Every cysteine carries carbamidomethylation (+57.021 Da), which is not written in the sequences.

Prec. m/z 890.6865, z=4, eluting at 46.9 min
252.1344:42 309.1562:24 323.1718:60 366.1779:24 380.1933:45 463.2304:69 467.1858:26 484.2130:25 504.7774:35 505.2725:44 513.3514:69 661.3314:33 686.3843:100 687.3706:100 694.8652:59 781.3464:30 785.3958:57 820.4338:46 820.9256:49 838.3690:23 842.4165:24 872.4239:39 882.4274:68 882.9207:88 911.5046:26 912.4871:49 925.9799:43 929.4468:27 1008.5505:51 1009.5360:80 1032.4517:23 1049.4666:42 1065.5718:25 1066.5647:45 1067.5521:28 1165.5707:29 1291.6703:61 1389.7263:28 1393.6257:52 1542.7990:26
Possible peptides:
#1 SGPQNPQ[+0.9840]AGPGGPPSGPPQPGGPPGPPQGPPQPVQ[+0.9840]QSK [25%]
#2 SGPQNPQ[+0.9840]AGPGGPPSGPPQPGGPPGPPQGPPQPVQQ[+0.9840]SK [20%]
#3 SGPQNPQ[+0.9840]AGPGGPPSGPPQPGGPPGPPQGPPQ[+0.9840]PVQQSK [15%]
#4 SGPQNPQ[+0.9840]AGPGGPPSGPPQPGGPPGPPQ[+0.9840]GPPQPVQQSK [10%]
These differ only in where the modification sits.
Measured neutral mass: 3558.717 Da
Ions assigned for the first candidate:
- y6, 687.3706
- y8, 912.4871
- y9, 1009.5360
- y9^2, 505.2725
- y10, 1066.5647
- y12, 1291.6703
- y13^2, 694.8652
- y15, 1542.7990
- y16^2, 820.4338
- y19^2, 925.9799
- b5, 484.2130
- b8, 781.3464
- b9, 838.3690
- b12, 1049.4666
- b5-NH3, 467.1858
- b12-NH3, 1032.4517
- GPP internal, 252.1344
- PGGP internal, 309.1562
- PPQ internal, 323.1718
- GPPQ internal, 380.1933
- PGGPPG internal, 463.2304

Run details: Source species: Doryteuthis pealeii. Multi-protease digestion; acetyl-lysine, ADP-ribosylation remnant (snake venom phosphodiesterase) and ubiquitin remnant enrichments with matching abundance runs; LC-MS/MS on an Orbitrap Exploris 480. Cleaved with trypsin. The measurements used Orbitrap Exploris 480 as the mass spectrometer and HCD for fragmentation.